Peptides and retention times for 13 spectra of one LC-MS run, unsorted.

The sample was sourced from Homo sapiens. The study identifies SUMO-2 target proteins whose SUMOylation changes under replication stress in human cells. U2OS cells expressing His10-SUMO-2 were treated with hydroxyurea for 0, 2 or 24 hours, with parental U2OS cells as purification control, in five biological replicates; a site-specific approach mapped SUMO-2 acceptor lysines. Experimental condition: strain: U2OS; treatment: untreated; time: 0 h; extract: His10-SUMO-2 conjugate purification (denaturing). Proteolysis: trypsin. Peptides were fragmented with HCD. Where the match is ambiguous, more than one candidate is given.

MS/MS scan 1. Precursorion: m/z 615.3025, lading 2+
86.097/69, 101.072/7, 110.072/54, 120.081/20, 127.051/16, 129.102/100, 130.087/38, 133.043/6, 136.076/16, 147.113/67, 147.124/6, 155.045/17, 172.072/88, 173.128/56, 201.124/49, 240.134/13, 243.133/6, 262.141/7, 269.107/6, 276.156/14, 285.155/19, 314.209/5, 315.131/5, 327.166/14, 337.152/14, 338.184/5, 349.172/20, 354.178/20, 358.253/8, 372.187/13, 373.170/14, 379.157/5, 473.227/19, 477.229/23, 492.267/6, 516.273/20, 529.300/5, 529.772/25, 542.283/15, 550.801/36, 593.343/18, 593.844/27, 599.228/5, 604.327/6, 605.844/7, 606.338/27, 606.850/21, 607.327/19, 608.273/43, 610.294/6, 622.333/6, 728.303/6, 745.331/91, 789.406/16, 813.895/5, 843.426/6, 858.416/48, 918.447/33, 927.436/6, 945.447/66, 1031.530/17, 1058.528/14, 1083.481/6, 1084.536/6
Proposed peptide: GNLSIHMQSDK
ID confidence: firm
Fragment ions:
129.10,y1-H2O
745.33,y6
172.07,b2
86.10,Imm-L/I
147.11,y1
945.45,y8
173.13,internal LS-CO
110.07,Imm-H
201.12,internal LS
858.42,y7
608.27,y5
130.09,y1-NH3
529.77,y9^2
477.23,y4
354.18,b4-H2O
349.17,y3
473.23,y8^2
285.16,b3
155.05,b2-NH3
373.17,y6^2
1058.53,y9
372.19,b4
101.07,Imm-Q
262.14,y2
622.33,b6
728.30,y6-NH3
269.11,internal HM
927.44,y8-H2O
604.33,b6-H2O
1083.48,b10
314.21,internal LSI
338.18,internal SIH
Recorded at 28.7 min

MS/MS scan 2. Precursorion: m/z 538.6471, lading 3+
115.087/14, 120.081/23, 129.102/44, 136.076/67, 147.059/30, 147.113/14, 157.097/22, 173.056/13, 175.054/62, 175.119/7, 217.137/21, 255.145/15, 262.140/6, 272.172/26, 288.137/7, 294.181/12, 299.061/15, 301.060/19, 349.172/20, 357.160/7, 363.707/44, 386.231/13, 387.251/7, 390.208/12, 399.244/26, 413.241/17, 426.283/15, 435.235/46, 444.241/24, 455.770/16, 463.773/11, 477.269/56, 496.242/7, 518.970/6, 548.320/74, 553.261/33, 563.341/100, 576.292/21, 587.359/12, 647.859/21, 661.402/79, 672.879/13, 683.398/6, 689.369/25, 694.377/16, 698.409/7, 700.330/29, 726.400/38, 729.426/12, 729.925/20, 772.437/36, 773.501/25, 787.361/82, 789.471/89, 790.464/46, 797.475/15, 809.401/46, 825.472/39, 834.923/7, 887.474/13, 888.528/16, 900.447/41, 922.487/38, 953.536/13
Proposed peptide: (carb)-LIRHYVQLLYPR
ID confidence: firm
Fragment ions:
563.34,b4
789.47,y6
661.40,y5
548.32,y4
136.08,Imm-Y
477.27,b7^2
435.24,y3
129.10,a1
363.71,b5^2
825.47,b6
726.40,b5
772.44,y6-NH3
272.17,y2
157.10,b1
729.93,y11^2 iso1
413.24,b6^2
888.53,y7
797.48,a6
255.15,y2-NH3
426.28,b3
953.54,b7
672.88,y10^2
729.43,y11^2
175.12,y1
698.41,a5
Recorded at 84.0 min

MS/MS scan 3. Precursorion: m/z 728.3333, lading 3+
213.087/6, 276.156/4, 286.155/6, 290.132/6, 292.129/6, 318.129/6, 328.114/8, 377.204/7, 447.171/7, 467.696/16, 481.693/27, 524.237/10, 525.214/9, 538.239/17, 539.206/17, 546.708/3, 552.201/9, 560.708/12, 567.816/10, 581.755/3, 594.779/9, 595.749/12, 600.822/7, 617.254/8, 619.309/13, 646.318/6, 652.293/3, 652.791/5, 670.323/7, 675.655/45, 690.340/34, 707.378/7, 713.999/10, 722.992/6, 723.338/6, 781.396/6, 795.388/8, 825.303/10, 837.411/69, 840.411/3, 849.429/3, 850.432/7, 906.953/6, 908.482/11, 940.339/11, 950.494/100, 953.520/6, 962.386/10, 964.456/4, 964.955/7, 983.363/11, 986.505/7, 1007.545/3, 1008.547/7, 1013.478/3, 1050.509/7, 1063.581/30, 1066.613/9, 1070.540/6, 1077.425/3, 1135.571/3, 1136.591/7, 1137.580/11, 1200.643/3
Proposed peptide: (carb)-DPDDHTVC(cam)HLLFANQTEK
ID confidence: firm
Fragment ions:
950.49,y8
837.41,y7
675.66,y17^3
690.34,y6
1063.58,y9
619.31,y5
560.71,b9^2
983.36,b8
328.11,internal PDD
617.25,b10^2
964.96,y16^2 iso1
600.82,y10^2
377.20,y3
213.09,internal PD
906.95,y15^2
964.46,y16^2
276.16,y2
840.41,y14-H2O^2
849.43,y14^2
1200.64,y10
Recorded at 60.0 min

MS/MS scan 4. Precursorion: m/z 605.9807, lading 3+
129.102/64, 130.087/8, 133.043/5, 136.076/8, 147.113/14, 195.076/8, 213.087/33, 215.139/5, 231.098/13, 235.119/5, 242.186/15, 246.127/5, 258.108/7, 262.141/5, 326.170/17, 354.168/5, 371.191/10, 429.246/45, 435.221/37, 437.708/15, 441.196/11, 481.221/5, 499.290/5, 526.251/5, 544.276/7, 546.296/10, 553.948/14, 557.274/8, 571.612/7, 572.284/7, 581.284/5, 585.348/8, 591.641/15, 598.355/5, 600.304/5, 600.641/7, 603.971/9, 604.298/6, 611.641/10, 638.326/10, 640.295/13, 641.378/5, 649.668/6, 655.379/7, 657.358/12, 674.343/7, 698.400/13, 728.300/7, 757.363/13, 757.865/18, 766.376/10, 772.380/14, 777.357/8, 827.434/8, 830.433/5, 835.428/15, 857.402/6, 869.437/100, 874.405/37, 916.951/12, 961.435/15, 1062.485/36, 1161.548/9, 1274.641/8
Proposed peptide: (carb)-LKQELVTSPHNYTDK
ID confidence: firm
Fragment ions:
129.10,a1
874.41,y7
1062.49,y9
757.87,y13-NH3^2
835.43,b14^2
961.44,y8
437.71,y7^2
553.95,y14^3
147.11,y1
757.36,y13-H2O^2
640.30,y5
766.38,y13^2
371.19,internal QEL
1161.55,y10
777.36,y6
130.09,y1-NH3
136.08,Imm-Y
1274.64,y11
655.38,b5
728.30,internal PHNYTD
600.64,p-NH3^3 iso1
572.28,y10-H2O^2
830.43,y14^2
581.28,y10^2
481.22,y8^2
600.30,p-NH3^3
526.25,y4
262.14,y2
499.29,internal KQEL
Recorded at 45.6 min

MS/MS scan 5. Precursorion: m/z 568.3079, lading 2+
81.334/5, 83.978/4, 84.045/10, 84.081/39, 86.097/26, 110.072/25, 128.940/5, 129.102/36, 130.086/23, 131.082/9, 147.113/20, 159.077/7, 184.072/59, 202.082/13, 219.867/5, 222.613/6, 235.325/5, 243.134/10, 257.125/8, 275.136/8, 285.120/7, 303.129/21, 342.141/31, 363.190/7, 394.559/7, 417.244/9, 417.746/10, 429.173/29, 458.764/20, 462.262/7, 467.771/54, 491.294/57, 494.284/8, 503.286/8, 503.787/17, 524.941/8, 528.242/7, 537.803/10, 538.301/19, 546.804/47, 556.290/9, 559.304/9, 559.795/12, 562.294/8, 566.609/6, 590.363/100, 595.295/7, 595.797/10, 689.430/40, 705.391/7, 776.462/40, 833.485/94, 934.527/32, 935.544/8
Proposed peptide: (carb)-SATGSVVSTRK
ID confidence: firm
Fragment ions:
590.36,y5
833.49,y8
184.07,b2-H2O
491.29,y4
467.77,y9^2
776.46,y7
689.43,y6
84.08,Imm-K-NH3
129.10,y1-H2O
934.53,y9
342.14,b4-H2O
429.17,b5-H2O
130.09,y1-NH3
303.13,b3
458.76,y9-H2O^2
147.11,y1
202.08,b2
559.80,p-NH3^2
559.30,p-H2O^2
417.24,y8^2
131.08,internal TG-CO
494.28,y10-H2O^2
503.29,y10^2
275.14,a3
159.08,internal TG
285.12,b3-H2O
528.24,b6-H2O
Recorded at 20.4 min

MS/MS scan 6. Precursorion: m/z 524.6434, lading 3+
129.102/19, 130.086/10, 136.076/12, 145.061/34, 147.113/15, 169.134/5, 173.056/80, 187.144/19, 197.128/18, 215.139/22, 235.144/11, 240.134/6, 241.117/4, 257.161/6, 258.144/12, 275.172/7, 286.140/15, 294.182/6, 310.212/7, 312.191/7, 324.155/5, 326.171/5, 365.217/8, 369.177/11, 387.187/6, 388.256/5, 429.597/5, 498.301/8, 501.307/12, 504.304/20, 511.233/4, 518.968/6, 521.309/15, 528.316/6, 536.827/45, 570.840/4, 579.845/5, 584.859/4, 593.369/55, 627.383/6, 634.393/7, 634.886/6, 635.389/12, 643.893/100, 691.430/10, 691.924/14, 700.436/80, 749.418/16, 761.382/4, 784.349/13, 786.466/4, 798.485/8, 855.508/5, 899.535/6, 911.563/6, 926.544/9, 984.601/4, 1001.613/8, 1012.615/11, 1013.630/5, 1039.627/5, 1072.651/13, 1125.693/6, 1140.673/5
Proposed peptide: (carb)-ELTLASKRELLQK
ID confidence: firm
Fragment ions:
643.89,y11^2
173.06,b1
700.44,y12^2
593.37,y10^2
536.83,y9^2
145.06,a1
215.14,internal LT
129.10,y1-H2O
187.14,internal LT-CO
197.13,internal LT-H2O
147.11,y1
286.14,b2
691.92,y12-NH3^2
1072.65,y9
501.31,y8^2
258.14,a2
369.18,b3-H2O
691.43,y12-H2O^2
130.09,y1-NH3
1001.61,y8
275.17,y2
257.16,y2-H2O
518.97,p-NH3^3
387.19,b3
634.89,y11-H2O^2
528.32,y9-NH3^2
388.26,y3
429.60,y11^3
584.86,y10-NH3^2
Recorded at 50.9 min

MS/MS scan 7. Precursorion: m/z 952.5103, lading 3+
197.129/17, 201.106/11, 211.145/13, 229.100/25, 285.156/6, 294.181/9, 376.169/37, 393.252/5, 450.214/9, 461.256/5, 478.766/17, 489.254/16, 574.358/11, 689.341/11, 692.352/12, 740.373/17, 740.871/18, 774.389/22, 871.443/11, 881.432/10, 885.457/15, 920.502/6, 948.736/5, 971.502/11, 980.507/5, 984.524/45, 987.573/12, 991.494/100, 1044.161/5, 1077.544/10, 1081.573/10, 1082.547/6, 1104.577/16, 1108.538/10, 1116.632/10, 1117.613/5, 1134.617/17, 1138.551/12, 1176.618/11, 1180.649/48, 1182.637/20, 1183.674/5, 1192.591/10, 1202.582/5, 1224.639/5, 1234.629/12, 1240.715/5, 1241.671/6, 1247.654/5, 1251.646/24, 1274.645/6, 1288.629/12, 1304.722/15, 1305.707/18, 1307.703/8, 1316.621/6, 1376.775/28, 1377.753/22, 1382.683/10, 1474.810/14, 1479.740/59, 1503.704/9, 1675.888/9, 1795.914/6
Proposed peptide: VPVPFSM(ox)PIPVPVPMFLPTTLESTDK
ID confidence: good
Fragment ions:
991.49,y9
1479.74,y13
1180.65,b11
984.52,b9
376.17,internal PMF
1376.78,b13
229.10,internal PM
1251.65,y11
774.39,b7
740.87,y13^2 iso1
740.37,y13^2
197.13,b2
489.25,internal PMFL
1104.58,y10
211.15,internal PI
692.35,y6
1234.63,y11-NH3
871.44,b8
201.11,internal PM-CO
1382.68,y12
1081.57,b10
1675.89,y15
450.21,y4
294.18,internal PVP
393.25,b4
Recorded at 101.7 min

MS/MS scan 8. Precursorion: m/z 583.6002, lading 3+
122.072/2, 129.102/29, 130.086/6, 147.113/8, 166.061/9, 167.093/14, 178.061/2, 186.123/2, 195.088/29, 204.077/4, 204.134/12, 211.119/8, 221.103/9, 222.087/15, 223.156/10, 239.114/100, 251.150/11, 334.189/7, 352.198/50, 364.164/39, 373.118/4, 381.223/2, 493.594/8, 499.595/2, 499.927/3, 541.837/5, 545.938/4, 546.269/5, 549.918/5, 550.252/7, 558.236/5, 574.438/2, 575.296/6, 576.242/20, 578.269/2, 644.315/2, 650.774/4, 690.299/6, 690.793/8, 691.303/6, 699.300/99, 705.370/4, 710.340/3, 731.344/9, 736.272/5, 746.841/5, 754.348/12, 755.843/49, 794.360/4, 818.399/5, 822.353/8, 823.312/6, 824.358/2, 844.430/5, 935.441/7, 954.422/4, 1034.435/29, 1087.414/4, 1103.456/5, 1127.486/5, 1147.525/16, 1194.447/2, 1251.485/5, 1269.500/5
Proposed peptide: THLPGRTYSC(cam)PDC(cam)GK
ID confidence: firm
Fragment ions:
239.11,b2
699.30,y12^2
352.20,b3
755.84,y13^2
364.16,y3
129.10,y1-H2O
576.24,y5
204.13,y2
251.15,internal HL
223.16,internal HL-CO
221.10,b2-H2O
690.79,y12-NH3^2
211.12,a2
147.11,y1
334.19,b3-H2O
550.25,y14^3 iso1
823.31,y7
130.09,y1-NH3
575.30,internal PGRTY
690.30,y12-H2O^2
558.24,y5-H2O
746.84,y13-H2O^2
549.92,y14^3
736.27,y6
1087.41,y9
650.77,y11^2
373.12,internal C(cam)PD
578.27,b10-H2O^2
186.12,y2-H2O
Recorded at 23.8 min

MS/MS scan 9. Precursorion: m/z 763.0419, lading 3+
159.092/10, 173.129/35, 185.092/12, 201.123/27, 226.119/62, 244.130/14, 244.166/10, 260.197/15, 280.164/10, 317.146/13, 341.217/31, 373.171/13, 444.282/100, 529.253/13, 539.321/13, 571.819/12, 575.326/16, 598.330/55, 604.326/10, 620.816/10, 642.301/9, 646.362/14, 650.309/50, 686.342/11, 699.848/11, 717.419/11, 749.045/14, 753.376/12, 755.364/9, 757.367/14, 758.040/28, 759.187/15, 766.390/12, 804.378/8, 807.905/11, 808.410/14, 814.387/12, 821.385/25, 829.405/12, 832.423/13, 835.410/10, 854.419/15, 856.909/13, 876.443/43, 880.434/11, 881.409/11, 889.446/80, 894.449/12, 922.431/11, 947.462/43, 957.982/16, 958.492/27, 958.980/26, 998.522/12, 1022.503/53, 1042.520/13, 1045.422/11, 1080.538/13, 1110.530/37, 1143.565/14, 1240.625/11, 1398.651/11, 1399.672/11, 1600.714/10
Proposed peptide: (carb)-TVEYHRLDQNVNEAMPSLK
ID confidence: firm
Fragment ions:
444.28,y4
889.45,y8
226.12,b2-H2O
1022.50,y17^2
650.31,b10^2
876.44,y15^2
173.13,internal SL-CO
958.49,y16^2 iso1
201.12,internal SL
821.39,b13^2
575.33,y5
957.98,y16^2
260.20,y2
757.37,p-NH3^3
808.41,y14^2 iso1
244.13,b2
646.36,y6
373.17,b3
856.91,b14^2
529.25,b8^2
185.09,internal PS
829.41,b6
807.91,y14^2
1398.65,b11
699.85,b11^2
922.43,b15^2
Recorded at 58.8 min

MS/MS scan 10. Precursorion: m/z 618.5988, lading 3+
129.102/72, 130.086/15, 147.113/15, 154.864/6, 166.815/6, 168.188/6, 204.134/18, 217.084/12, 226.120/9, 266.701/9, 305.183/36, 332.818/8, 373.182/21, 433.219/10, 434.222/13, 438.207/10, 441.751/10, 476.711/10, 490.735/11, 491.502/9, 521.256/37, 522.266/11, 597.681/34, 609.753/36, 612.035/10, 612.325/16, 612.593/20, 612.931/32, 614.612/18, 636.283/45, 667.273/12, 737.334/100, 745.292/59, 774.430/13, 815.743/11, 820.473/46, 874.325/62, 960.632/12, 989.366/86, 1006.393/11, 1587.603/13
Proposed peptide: SERPC(cam)DEDKTDSETGK
ID confidence: firm
Fragment ions:
737.33,y7
989.37,b8
129.10,y1-H2O
874.33,b7
745.29,b6
636.28,y6
521.26,y5
305.18,y3
609.75,b10^2
612.93,p-NH3^3
373.18,b3
612.59,p-H2O^3
204.13,y2
147.11,y1
130.09,y1-NH3
434.22,y4
217.08,b2
667.27,b11^2
490.74,y9^2
433.22,y8^2
Recorded at 10.4 min

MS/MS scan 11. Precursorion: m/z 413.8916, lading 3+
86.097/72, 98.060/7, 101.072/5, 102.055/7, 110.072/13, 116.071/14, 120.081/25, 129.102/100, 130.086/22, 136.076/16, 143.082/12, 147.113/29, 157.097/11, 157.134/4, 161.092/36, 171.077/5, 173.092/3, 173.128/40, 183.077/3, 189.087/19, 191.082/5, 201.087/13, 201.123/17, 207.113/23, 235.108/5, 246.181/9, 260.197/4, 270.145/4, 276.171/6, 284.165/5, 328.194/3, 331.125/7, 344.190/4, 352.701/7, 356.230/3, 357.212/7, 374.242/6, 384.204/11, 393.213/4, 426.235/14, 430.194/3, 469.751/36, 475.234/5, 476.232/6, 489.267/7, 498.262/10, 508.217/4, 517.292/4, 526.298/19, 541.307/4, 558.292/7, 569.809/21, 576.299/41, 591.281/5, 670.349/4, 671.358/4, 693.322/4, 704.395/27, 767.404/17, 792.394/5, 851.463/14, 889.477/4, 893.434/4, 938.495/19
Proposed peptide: TSLSFKSDQVK
ID confidence: firm
Fragment ions:
129.10,y1-H2O
86.10,Imm-L/I
576.30,y5
173.13,internal SL-CO
161.09,a2
469.75,y8^2
147.11,y1
704.40,y6
120.08,Imm-F
207.11,internal SF-CO
130.09,y1-NH3
569.81,y10^2
526.30,y9^2
938.50,y8
189.09,b2
201.12,internal SL
851.46,y7
426.24,y7^2
246.18,y2
331.13,internal SDQ
489.27,y4
558.29,y5-H2O
357.21,y3-NH3
352.70,y6^2
276.17,internal FK
374.24,y3
235.11,internal SF
101.07,Imm-Q
171.08,b2-H2O
517.29,y9-H2O^2
344.19,y6-NH3^2
356.23,y3-H2O
430.19,internal SDQV
Recorded at 31.9 min

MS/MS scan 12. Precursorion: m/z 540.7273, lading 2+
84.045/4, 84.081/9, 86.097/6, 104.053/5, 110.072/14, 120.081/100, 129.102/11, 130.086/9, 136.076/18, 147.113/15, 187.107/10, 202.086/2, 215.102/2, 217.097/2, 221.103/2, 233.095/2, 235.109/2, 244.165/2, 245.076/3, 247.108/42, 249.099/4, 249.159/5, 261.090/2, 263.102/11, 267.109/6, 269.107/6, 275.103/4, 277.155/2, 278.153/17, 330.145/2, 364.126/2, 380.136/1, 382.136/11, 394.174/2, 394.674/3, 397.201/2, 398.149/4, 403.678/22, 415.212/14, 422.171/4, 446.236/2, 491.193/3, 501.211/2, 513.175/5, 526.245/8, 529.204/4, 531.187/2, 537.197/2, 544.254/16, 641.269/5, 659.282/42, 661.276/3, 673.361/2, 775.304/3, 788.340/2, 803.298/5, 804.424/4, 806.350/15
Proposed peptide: (pyro)-QYFDEHMK
ID confidence: firm
Fragment ions:
120.08,Imm-F
659.28,y5
247.11,a2
403.68,y6^2
136.08,Imm-Y
278.15,y2
544.25,y4
806.35,y6
147.11,y1
110.07,Imm-H
415.21,y3
129.10,y1-H2O
263.10,internal FD
382.14,internal DEH
84.08,Imm-K-NH3
130.09,y1-NH3
526.25,y4-H2O
269.11,internal HM
267.11,internal EH
803.30,b6
104.05,Imm-M
641.27,y5-H2O
513.18,internal DEHM
529.20,internal FDEH
275.10,b2
398.15,internal EHM
84.05,a1
422.17,b3
249.10,internal EH-H2O
775.30,a6
394.67,y6-H2O^2
245.08,internal DE
330.15,y5^2
394.17,a3
235.11,internal FD-CO
788.34,y6-H2O
537.20,b4
364.13,internal DEH-H2O
397.20,y3-H2O
380.14,internal EHM-H2O
Recorded at 45.3 min

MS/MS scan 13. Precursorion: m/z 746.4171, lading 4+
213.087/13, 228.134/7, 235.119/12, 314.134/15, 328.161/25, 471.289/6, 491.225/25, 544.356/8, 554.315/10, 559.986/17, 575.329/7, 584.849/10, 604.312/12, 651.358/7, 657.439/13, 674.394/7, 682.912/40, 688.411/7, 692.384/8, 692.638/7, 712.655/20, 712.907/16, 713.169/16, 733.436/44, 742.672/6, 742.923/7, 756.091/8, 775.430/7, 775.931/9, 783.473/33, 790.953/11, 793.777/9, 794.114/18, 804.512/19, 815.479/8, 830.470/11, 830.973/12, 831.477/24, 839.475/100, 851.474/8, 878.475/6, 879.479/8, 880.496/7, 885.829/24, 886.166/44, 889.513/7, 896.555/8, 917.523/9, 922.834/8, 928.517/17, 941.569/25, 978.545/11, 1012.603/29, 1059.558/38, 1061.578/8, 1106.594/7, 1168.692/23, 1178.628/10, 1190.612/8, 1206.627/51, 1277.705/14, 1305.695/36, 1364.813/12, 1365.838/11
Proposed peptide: (carb)-GVQYLIERGFVPDTPVGVAHFLLQRK
ID confidence: firm
Fragment ions:
839.48,y15^2
1206.63,b10
886.17,y23^3 iso1
733.44,y13^2
682.91,y12^2
1059.56,b9
1305.70,b11
1012.60,y8
491.23,b4
941.57,y7
328.16,b3
831.48,y22^3
885.83,y23^3
1168.69,y10
804.51,y6
794.11,y21^3 iso1
559.99,y15^3
928.52,y24^3
314.13,internal PDT
1277.71,a11
657.44,y5
213.09,internal PD
1364.81,y12
830.97,y15-H2O^2 iso1
604.31,b5
790.95,y14^2
830.47,y15-H2O^2
584.85,y10^2
1178.63,a10
793.78,y21^3
756.09,y20^3
544.36,y4
880.50,y16-NH3^2
674.39,y12-NH3^2
228.13,internal VQ
471.29,y7^2
Recorded at 96.1 min